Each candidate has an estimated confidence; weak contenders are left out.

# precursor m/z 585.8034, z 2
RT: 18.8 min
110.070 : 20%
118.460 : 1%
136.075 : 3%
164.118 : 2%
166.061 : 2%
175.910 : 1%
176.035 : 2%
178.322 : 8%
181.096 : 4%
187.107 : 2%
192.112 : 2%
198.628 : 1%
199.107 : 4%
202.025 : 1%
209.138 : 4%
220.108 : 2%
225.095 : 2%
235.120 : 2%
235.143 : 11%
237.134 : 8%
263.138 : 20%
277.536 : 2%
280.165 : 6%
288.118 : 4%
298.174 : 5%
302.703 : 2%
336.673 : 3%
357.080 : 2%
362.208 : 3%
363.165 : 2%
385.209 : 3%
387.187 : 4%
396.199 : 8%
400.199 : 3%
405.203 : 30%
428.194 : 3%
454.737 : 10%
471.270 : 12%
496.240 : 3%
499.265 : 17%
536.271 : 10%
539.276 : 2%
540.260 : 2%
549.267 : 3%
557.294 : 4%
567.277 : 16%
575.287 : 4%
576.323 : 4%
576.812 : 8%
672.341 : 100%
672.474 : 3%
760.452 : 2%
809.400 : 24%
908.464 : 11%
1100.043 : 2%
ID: VYVHPSQQGR (prob. 99%)
Modified residues: none; Theoretical neutral mass: 1169.5942 Da; Mass error: -1.6 ppm; Matched intensity: 73%; Bonds covered: 5 of 9; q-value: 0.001; Precursor neutral mass: 1169.592 Da; Peptide ends: one end was not made by the enzyme; Order not fixed by the main ion series: S6-R10
Peak identities:
110.070 : 20% "imm. H"
118.460 : 1% "none"
136.075 : 3% "imm. Y"
164.118 : 2% "none"
166.061 : 2% "none"
175.910 : 1% "none"
176.035 : 2% "none"
178.322 : 8% "none"
181.096 : 4% "none"
187.107 : 2% "none"
192.112 : 2% "none"
198.628 : 1% "none"
199.107 : 4% "none"
202.025 : 1% "none"
209.138 : 4% "internal VH-CO"
220.108 : 2% "none"
225.095 : 2% "none"
235.120 : 2% "internal HP"
235.143 : 11% "a2"
237.134 : 8% "internal VH"
263.138 : 20% "b2"
277.536 : 2% "none"
280.165 : 6% "none"
288.118 : 4% "none"
298.174 : 5% "none"
302.703 : 2% "none"
336.673 : 3% "y6²⁺"
357.080 : 2% "none"
362.208 : 3% "b3"
363.165 : 2% "none"
385.209 : 3% "none"
387.187 : 4% "none"
396.199 : 8% "y7-H2O²⁺"
400.199 : 3% "internal YVH"
405.203 : 30% "y7²⁺"
428.194 : 3% "none"
454.737 : 10% "y8²⁺"
471.270 : 12% "a4"
496.240 : 3% "none"
499.265 : 17% "b4"
536.271 : 10% "y9²⁺"
539.276 : 2% "none"
540.260 : 2% "none"
549.267 : 3% "none"
557.294 : 4% "none"
567.277 : 16% "none"
575.287 : 4% "y5"
576.323 : 4% "none"
576.812 : 8% "none"
672.341 : 100% "y6"
672.474 : 3% "none"
760.452 : 2% "none"
809.400 : 24% "y7"
908.464 : 11% "y8"
1100.043 : 2% "none"

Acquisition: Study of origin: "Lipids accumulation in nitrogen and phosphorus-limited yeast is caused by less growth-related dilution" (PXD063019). Species listed for the study: Yarrowia lipolytica and Rhodotorula toruloides. Sample conditions: strain: IFO0880; material: cells; method: label-free data-dependent acquisition, Orbitrap Fusion Lumos. The sample was digested using trypsin. The spectra were recorded with HCD fragmentation.